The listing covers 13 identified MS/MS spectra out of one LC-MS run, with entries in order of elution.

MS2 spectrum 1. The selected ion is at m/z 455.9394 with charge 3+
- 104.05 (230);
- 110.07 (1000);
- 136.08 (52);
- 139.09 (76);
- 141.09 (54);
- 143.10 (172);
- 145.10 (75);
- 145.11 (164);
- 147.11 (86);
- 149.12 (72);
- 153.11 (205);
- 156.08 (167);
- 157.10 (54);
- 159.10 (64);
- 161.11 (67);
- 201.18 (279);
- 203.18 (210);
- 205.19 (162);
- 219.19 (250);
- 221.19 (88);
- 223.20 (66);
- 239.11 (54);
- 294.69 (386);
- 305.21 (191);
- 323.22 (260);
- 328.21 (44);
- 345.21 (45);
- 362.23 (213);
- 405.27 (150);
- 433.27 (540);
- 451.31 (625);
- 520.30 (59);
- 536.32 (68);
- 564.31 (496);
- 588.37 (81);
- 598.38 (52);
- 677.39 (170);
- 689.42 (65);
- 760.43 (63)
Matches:
1) (+304.21)-GAMLTHK(+304.21) (confidence 99%)
Fragment annotation: Imm-M 104.05, Imm-H 110.07, int(TH) 239.11, y2++ 294.69, whole tag 305.21, y3++ 345.21, b1+ 362.23, a2+ 405.27, b2+ 433.27, y1+ 451.31, a3+ 536.32, b3+ 564.31, y2+ 588.37, b4+ 677.39, y3+ 689.42, b5-H2O+ 760.43

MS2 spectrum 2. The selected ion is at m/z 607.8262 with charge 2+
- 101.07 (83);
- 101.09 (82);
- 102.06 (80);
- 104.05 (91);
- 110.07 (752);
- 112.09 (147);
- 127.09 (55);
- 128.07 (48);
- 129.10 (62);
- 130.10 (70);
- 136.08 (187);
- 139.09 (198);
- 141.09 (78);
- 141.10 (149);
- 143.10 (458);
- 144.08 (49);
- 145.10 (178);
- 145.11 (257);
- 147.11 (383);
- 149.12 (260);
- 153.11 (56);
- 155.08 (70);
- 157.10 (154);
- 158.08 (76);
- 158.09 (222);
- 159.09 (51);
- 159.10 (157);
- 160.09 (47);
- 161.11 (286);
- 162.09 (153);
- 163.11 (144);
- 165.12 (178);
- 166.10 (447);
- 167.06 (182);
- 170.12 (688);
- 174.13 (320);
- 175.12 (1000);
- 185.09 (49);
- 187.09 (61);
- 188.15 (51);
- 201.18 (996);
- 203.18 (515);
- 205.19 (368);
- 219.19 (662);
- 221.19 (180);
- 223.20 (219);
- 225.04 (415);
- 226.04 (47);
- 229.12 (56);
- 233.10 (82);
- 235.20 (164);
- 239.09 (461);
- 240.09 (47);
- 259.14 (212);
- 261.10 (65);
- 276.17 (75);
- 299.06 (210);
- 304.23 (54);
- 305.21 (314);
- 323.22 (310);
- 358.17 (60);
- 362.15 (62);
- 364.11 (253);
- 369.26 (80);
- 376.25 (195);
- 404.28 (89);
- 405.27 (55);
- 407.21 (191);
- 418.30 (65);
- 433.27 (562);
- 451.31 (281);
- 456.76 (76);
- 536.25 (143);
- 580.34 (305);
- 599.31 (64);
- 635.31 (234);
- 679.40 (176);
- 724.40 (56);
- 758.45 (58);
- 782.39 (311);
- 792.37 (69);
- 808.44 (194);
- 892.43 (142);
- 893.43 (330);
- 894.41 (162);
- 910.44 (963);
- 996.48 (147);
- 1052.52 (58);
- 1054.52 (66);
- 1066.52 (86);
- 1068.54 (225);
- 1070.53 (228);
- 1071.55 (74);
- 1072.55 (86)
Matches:
1) (+304.21)-QFVEMTR (confidence 99%)
Fragment annotation: Imm-Q 101.07, Imm-E 102.06, Imm-M 104.05, Imm-R-NH3 112.09, y1-NH3+ 158.09, y1+ 175.12, y2-NH3+ 259.14, y2+ 276.17, whole tag 305.21, a1+ 405.27, y3+ 407.21, b1+ 433.27, y4+ 536.25, b2+ 580.34, precursor-NH3++ 599.31, y5+ 635.31, b3+ 679.40, y6+ 782.39, b4+ 808.44

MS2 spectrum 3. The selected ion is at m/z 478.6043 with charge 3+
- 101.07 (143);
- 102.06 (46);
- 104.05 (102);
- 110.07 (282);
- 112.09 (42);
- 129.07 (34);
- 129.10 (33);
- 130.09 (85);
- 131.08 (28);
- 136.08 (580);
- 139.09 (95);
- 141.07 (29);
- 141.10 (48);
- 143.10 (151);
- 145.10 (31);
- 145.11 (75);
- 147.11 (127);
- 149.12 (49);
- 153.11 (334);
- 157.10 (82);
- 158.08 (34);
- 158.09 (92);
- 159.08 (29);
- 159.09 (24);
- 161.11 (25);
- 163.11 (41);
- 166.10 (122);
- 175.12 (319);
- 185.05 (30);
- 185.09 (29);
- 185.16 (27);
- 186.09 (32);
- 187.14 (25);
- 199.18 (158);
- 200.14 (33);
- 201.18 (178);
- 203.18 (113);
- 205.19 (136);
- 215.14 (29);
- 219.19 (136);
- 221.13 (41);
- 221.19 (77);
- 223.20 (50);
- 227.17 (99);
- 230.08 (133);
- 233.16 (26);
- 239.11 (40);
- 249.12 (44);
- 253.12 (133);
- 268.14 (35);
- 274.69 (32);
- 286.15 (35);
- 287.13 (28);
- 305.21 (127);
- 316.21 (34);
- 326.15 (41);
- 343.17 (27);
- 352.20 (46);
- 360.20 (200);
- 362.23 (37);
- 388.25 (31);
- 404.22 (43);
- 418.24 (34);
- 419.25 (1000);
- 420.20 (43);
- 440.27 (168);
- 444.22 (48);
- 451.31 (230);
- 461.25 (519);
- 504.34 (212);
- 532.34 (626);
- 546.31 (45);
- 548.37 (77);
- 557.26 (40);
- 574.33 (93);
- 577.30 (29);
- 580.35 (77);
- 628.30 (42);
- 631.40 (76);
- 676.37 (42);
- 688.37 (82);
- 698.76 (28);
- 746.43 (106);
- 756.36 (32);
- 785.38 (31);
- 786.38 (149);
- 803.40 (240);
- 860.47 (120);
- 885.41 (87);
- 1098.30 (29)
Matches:
1) (+304.21)-NLVDNITGQR (confidence 99%)
Fragment annotation: Imm-Q 101.07, Imm-R-NH3 112.09, int(TG-CO) 131.08, int(TG-H2O) 141.07, y1-NH3+ 158.09, int(TG) 159.08, y1+ 175.12, int(GQ) 186.09, int(IT-CO) 187.14, int(IT) 215.14, int(DN) 230.08, y2-NH3+ 286.15, int(TGQ) 287.13, whole tag 305.21, y3-NH3+ 343.17, y3+ 360.20, b1+ 419.25, y4-NH3+ 444.22, y4+ 461.25, a2+ 504.34, b2+ 532.34, y5+ 574.33, b3+ 631.40, y6+ 688.37, b4+ 746.43, y7-H2O+ 785.38, y7-NH3+ 786.38, y7+ 803.40, b5+ 860.47

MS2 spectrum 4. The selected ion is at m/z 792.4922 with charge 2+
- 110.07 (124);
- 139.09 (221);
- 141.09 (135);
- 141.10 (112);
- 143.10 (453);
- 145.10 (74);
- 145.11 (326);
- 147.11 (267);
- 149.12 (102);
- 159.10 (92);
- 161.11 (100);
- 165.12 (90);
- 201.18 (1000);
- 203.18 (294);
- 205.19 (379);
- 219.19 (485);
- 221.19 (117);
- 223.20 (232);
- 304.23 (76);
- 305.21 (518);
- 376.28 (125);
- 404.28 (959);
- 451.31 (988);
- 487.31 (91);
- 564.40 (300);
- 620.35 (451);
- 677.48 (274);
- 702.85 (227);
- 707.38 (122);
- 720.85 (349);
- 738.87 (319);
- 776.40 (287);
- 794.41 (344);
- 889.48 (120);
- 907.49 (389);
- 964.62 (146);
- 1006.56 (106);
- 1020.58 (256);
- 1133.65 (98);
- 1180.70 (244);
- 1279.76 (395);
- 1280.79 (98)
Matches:
1) (+304.21)-VTDSSIIIK(+304.21) (confidence 99%)
Fragment annotation: whole tag 305.21, a1+ 376.28, b1+ 404.28, y1+ 451.31, b2-H2O+ 487.31, y2+ 564.40, b3+ 620.35, y3+ 677.48, b4+ 707.38, b5-H2O+ 776.40, b5+ 794.41, b6-H2O+ 889.48, b6+ 907.49, y6+ 964.62, b7+ 1020.58, b8+ 1133.65, y8+ 1180.70

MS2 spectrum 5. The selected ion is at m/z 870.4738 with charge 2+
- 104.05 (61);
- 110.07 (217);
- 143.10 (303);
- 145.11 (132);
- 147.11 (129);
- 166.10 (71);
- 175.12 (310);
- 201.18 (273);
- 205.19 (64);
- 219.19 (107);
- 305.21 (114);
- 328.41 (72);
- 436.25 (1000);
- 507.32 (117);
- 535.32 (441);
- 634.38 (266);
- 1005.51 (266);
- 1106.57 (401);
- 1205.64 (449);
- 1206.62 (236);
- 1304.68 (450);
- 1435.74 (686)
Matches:
1) (+304.21)-MVVTGGINTVMGTR (confidence 90%)
Fragment annotation: Imm-M 104.05, y1+ 175.12, whole tag 305.21, b1+ 436.25, a2+ 507.32, b2+ 535.32, b3+ 634.38, y10+ 1005.51, y11+ 1106.57, y12+ 1205.64, y13+ 1304.68

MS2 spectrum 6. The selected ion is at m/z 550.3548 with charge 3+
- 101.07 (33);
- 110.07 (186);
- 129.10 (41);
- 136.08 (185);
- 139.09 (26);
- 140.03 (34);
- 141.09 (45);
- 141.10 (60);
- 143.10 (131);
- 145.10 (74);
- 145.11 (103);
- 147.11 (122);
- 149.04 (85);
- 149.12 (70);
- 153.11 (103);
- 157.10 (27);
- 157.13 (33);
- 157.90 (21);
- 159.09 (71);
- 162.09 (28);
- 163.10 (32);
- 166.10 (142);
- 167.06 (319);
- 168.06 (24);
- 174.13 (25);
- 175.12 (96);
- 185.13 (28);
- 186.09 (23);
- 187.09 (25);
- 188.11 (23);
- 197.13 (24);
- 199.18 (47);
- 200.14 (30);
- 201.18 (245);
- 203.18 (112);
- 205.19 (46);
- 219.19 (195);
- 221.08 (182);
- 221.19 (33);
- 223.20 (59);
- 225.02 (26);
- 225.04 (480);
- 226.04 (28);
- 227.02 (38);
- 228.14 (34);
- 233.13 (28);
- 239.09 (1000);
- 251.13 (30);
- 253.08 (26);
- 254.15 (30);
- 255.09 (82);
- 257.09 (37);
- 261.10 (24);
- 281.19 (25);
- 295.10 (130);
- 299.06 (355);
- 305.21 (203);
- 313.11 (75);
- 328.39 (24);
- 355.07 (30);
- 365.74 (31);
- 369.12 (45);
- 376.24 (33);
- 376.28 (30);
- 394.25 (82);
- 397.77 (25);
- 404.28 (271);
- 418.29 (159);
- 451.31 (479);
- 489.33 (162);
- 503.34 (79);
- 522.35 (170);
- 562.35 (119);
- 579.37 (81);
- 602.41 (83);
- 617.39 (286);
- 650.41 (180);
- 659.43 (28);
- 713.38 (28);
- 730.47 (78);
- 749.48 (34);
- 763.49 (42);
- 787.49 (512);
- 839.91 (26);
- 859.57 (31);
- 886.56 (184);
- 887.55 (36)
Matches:
1) (+304.21)-VVNLGVLAQK(+304.21) (confidence 99%)
Fragment annotation: Imm-Q 101.07, whole tag 305.21, a1+ 376.28, b1+ 404.28, y1+ 451.31, b2+ 503.34, y2-NH3+ 562.35, y2+ 579.37, b3+ 617.39, y3+ 650.41, b4+ 730.47, y4+ 763.49, b5+ 787.49, b6+ 886.56

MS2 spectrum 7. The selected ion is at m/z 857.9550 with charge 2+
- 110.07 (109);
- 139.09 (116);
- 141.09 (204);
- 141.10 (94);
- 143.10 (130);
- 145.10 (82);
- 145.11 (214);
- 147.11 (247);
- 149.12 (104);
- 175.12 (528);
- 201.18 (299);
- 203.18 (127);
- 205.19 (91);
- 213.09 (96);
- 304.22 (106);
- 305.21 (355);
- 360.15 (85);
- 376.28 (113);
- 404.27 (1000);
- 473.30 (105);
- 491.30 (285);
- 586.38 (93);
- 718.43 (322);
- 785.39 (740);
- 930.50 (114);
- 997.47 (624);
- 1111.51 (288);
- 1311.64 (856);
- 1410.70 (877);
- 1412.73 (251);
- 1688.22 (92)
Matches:
1) (+304.21)-VSLNPDFSFSAAR (confidence 99%)
Fragment annotation: y1+ 175.12, int(PD) 213.09, whole tag 305.21, int(PDF) 360.15, a1+ 376.28, b1+ 404.27, b2-H2O+ 473.30, b2+ 491.30, b3-H2O+ 586.38, b4+ 718.43, y7+ 785.39, b6+ 930.50, y9+ 997.47, y10+ 1111.51, y12+ 1311.64

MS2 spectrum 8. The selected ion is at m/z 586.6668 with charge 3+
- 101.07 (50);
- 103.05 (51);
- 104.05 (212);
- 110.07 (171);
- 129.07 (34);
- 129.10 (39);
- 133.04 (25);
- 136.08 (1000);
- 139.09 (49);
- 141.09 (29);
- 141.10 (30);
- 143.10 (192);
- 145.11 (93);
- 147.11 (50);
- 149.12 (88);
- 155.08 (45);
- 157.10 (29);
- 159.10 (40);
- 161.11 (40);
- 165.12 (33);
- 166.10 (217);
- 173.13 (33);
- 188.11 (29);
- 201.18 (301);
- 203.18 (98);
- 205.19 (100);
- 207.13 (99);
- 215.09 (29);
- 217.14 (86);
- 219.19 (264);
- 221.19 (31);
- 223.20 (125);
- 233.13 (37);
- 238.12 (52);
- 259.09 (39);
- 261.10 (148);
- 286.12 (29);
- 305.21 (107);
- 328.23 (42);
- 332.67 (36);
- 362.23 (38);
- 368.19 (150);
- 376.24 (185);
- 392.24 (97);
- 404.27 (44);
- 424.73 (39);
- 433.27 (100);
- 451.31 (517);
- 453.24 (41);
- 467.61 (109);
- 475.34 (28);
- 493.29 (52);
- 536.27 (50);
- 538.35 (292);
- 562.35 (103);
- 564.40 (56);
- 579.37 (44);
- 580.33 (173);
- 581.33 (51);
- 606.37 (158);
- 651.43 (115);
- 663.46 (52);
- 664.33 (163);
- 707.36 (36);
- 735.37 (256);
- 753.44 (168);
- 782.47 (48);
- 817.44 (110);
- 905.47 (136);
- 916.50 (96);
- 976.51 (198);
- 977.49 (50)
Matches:
1) (+304.21)-AC(+57.02)QALGAMLSK(+304.21) (confidence 99%)
Fragment annotation: Imm-Q 101.07, Imm-M 104.05, Imm-C(cam) 133.04, b1+ 376.24, y1+ 451.31, b2+ 536.27, y2+ 538.35, y3+ 651.43, b3+ 664.33, b4+ 735.37, y4+ 782.47, b6+ 905.47, b7+ 976.51

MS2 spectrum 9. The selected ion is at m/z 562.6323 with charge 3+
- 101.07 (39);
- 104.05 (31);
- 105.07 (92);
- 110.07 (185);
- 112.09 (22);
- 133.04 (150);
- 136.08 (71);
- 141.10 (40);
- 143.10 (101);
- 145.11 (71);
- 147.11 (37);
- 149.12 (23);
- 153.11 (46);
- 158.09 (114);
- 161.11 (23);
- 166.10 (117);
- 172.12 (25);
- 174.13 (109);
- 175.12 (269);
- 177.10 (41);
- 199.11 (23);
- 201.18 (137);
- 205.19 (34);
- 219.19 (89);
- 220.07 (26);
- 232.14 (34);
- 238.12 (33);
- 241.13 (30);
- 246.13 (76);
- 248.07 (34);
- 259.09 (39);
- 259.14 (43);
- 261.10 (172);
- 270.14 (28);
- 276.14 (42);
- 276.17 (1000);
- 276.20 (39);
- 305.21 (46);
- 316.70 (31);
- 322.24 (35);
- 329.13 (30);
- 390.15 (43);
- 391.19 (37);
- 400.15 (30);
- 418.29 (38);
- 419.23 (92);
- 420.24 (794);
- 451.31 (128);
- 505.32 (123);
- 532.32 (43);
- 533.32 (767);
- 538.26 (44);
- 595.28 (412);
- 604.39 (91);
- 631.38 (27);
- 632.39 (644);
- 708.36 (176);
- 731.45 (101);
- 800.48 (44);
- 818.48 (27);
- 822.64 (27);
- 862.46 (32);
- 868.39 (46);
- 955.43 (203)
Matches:
1) (+304.21)-DLVVSC(+57.02)LGFDTR (confidence 99%)
Fragment annotation: Imm-R-NH3 112.09, Imm-C(cam) 133.04, y1-NH3+ 158.09, y1+ 175.12, int(SC(+57.02)-CO) 220.07, int(SC(+57.02)) 248.07, y2-NH3+ 259.14, y2+ 276.17, whole tag 305.21, y3+ 391.19, b1+ 420.24, a2+ 505.32, b2+ 533.32, y4+ 538.26, y5+ 595.28, a3+ 604.39, b3+ 632.39, y6+ 708.36, b4+ 731.45, b5-H2O+ 800.48, b5+ 818.48, y7+ 868.39, y8+ 955.43

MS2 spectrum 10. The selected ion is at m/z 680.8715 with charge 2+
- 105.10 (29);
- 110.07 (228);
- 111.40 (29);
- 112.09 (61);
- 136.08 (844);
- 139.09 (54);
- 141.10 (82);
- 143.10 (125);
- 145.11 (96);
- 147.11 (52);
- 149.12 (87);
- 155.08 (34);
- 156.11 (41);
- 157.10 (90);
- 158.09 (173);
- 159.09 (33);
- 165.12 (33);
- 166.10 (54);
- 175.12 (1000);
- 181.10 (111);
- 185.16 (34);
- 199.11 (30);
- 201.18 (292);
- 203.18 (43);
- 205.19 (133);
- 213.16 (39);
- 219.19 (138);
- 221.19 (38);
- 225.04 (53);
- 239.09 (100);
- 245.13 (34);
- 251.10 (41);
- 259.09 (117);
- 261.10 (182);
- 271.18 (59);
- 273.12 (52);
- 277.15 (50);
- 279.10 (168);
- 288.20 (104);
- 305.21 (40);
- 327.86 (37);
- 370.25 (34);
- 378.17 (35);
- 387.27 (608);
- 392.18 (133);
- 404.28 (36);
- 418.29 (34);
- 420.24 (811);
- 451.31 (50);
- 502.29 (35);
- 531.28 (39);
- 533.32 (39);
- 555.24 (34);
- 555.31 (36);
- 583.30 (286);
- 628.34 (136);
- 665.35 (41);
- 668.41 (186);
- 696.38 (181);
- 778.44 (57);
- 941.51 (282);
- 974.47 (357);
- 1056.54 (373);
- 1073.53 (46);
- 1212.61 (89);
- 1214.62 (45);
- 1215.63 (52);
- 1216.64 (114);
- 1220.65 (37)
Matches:
1) (+304.21)-DYLYDVLR (confidence 99%)
Fragment annotation: Imm-R-NH3 112.09, Imm-Y 136.08, y1-NH3+ 158.09, y1+ 175.12, int(VL-CO) 185.16, int(VL) 213.16, int(YD-CO) 251.10, y2-NH3+ 271.18, int(YL) 277.15, int(YD) 279.10, y2+ 288.20, whole tag 305.21, y3-NH3+ 370.25, int(YDV) 378.17, y3+ 387.27, int(LYD) 392.18, b1+ 420.24, y4+ 502.29, int(YLYD) 555.24, a2+ 555.31, b2+ 583.30, y5+ 665.35, b3+ 696.38, y6+ 778.44, y7+ 941.51, b5+ 974.47, b6+ 1073.53

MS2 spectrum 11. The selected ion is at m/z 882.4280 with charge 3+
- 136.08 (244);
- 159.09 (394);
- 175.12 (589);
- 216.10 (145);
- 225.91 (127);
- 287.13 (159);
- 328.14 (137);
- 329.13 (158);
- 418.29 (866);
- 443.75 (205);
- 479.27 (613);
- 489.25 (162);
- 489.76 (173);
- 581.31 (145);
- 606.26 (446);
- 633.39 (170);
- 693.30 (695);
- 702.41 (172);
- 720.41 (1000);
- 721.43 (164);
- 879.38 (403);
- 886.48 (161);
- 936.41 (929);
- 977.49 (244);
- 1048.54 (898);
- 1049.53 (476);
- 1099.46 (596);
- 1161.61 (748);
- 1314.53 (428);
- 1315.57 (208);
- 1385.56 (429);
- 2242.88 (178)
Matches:
1) (+304.21)-LTNSPC(+57.02)ALVASQYGWSGNMER (confidence 99%)
Fragment annotation: Imm-Y 136.08, Imm-W 159.09, y1+ 175.12, int(TN) 216.10, y2-NH3+ 287.13, int(PC(+57.02)A) 329.13, b1+ 418.29, y5+ 606.26, b3+ 633.39, y6+ 693.30, b4-H2O+ 702.41, b4+ 720.41, y7+ 879.38, y8+ 936.41, b6+ 977.49, b7+ 1048.54, y9+ 1099.46, b8+ 1161.61, y11+ 1314.53, y12+ 1385.56

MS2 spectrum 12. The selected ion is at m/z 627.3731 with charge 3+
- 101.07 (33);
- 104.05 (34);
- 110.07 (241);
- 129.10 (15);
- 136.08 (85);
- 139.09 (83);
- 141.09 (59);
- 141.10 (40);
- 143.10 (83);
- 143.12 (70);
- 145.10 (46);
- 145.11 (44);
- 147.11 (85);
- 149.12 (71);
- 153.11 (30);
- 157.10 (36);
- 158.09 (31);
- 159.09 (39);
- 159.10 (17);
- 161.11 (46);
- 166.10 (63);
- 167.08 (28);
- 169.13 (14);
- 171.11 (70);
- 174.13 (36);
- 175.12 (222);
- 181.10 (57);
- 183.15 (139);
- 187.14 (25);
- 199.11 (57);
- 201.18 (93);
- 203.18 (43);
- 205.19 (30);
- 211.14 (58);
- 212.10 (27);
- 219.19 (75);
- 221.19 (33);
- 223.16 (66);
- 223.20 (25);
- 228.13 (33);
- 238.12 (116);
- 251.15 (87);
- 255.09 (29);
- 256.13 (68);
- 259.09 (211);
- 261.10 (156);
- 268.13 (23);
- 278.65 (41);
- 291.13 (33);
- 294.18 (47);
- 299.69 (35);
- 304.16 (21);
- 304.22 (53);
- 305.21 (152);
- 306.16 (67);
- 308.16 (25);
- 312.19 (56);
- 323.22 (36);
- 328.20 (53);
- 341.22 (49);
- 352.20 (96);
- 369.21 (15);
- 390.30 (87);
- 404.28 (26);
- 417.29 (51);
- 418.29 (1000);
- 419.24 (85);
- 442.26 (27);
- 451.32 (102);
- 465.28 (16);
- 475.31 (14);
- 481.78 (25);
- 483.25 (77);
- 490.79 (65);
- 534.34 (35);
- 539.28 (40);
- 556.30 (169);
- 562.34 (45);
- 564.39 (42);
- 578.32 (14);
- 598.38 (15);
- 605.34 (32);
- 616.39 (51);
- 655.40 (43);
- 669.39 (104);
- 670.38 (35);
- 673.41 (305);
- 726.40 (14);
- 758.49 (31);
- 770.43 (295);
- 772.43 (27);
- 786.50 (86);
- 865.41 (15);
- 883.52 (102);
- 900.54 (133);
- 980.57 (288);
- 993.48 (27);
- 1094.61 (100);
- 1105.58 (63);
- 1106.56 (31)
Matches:
1) (+304.21)-LPTGINPLTLHIMR (confidence 99%)
Fragment annotation: Imm-M 104.05, Imm-H 110.07, int(GI-CO) 143.12, y1-NH3+ 158.09, int(GI) 171.11, y1+ 175.12, int(PT-H2O) 181.10, int(PL-CO) 183.15, int(PT) 199.11, int(PL) 211.14, int(NP) 212.10, int(LH-CO) 223.16, int(IN) 228.13, int(PTG-H2O) 238.12, int(LH) 251.15, int(PTG) 256.13, y4++ 278.65, int(PLT-H2O) 294.18, y2+ 306.16, int(PLT) 312.19, int(TLH) 352.20, int(PTGI) 369.21, a1+ 390.30, b1+ 418.29, y3+ 419.24, y7++ 442.26, int(LTLH) 465.28, y8-H2O++ 481.78, int(PTGIN) 483.25, y8++ 490.79, y4-NH3+ 539.28, y4+ 556.30, b3-H2O+ 598.38, b3+ 616.39, b4-H2O+ 655.40, y5+ 669.39, b4+ 673.41, y6+ 770.43, b5+ 786.50, y7+ 883.52, b6+ 900.54, y8+ 980.57, y9+ 1094.61

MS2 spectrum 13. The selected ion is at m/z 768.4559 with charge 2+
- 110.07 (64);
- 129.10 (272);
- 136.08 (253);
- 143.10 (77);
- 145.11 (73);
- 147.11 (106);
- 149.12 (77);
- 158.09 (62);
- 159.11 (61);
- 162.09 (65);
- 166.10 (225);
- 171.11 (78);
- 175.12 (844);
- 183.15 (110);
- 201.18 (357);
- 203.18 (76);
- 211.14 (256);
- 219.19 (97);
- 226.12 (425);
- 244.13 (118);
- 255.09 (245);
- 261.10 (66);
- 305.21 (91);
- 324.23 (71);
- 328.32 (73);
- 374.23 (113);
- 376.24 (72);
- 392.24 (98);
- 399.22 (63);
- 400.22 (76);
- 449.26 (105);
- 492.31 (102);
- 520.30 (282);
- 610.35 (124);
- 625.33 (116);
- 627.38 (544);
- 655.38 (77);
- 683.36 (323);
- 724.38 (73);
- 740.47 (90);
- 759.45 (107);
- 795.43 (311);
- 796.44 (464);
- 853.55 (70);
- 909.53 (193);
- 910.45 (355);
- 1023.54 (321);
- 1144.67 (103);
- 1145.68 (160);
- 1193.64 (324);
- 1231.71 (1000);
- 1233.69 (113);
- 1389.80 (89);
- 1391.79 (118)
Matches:
1) (+304.21)-SGAYLIPLLER (confidence 99%)
Fragment annotation: Imm-Y 136.08, y1-NH3+ 158.09, y1+ 175.12, whole tag 305.21, int(LIP) 324.23, b1+ 392.24, y3-NH3+ 400.22, b2+ 449.26, a3+ 492.31, b3+ 520.30, y5-NH3+ 610.35, y5+ 627.38, b4+ 683.36, y6+ 740.47, precursor-H2O++ 759.45, b5+ 796.44, y7+ 853.55, b6+ 909.53, y10+ 1144.67

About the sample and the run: The proteins had been digested by trypsin. Acquired on Q Exactive.